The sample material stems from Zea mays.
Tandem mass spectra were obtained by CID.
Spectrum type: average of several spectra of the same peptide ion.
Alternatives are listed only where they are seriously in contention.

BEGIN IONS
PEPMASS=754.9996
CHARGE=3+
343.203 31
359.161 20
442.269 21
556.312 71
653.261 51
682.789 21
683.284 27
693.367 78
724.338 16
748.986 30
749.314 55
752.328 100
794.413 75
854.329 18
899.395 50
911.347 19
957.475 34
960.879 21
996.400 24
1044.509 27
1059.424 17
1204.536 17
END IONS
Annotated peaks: {"343.203": "y3 +APR", "442.269": "y4 +V", "556.312": "y5 +N", "693.367": "y6 +H", "794.413": "y7 +T", "957.475": "y8 +Y", "1044.509": "y9 +S", "1204.536": "y10 +C[Carbamidomethyl]", "682.789": "y11^2 +C[Carbamidomethyl]", "359.161": "b3 +RSD", "653.261": "b5 +MY", "752.328": "b6 +V", "899.395": "b7 +F", "1059.424": "b8 +C[Carbamidomethyl]", "854.329": "b13^2", "911.347": "b14^2 +N", "960.879": "b15^2 +V", "996.400": "b16^2 +A", "724.338": "a6", "748.986": "parent-18^3", "749.314": "parent-17^3", "683.284": "y11^2 isotope"}
Match: RSDMYVFC[Carbamidomethyl]C[Carbamidomethyl]SYTHNVAPR (prob. 99%)
Modifications: carbamidomethylation on C8 and carbamidomethylation on C9; Formula: C96H143N29O29S3; Explained intensity: 100%; Bond coverage: 13 of 17; Residues whose order the peaks leave open: R1-D3, M4-Y5, P17-R18